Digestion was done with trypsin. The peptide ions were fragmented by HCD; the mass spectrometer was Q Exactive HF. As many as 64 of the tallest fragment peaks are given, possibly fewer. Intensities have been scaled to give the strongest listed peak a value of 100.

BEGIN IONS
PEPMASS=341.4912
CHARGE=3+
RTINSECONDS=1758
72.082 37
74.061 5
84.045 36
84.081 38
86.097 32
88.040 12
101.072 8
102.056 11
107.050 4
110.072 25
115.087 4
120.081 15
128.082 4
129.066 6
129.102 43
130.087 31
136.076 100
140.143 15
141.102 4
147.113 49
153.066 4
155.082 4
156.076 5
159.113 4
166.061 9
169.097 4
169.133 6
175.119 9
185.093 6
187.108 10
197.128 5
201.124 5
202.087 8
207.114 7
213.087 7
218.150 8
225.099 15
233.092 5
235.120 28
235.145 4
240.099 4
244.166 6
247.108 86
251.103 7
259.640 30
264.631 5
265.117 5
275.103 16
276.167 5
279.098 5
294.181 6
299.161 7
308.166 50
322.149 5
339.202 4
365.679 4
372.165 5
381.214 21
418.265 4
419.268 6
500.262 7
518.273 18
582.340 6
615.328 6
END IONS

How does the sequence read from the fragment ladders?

The precursor's neutral mass is 1021.452 Da, given m/z 341.4912 and charge 3+.

y ions in order from the C-terminus, measured from water plus a proton (19.018):
y1 147.113: +128.095 = K
y2 294.181: +147.068 = F
y3 381.214: +87.033 = S
y4 518.273: +137.059 = H
y5 615.328: +97.055 = P
Mass difference, last y ion to MH+: 407.13 = residues not identified by this step

So far the sequence reads <gap 407.13>PHSFK, with masses in place of the unread parts.

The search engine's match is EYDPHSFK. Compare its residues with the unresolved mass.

407.13 = EYD (calculated 407.133)
Whole peptide: calculated 1021.451 Da, measured 1021.452.

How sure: firm, 99%
Explained peaks:
- y1^2, 74.061
- imm E-H2O, 84.045
- imm K-NH3, 84.081
- imm D, 88.040
- a1, 102.056
- imm H, 110.072
- imm F, 120.081
- y1-H2O, 129.102
- y1-NH3, 130.087
- imm Y, 136.076
- y1, 147.113
- internal DP-CO, 185.093
- internal DP, 213.087
- internal HS, 225.099
- internal PH, 235.120
- internal YD-CO, 251.103
- y4^2, 259.640
- a2, 265.117
- b2-H2O, 275.103
- internal YD, 279.098
- y2, 294.181
- y5-H2O^2, 299.161
- y5^2, 308.166
- internal PHS, 322.149
- y6^2, 365.679
- internal HSF, 372.165
- y3, 381.214
- y4-H2O, 500.262
- y4, 518.273
- y5, 615.328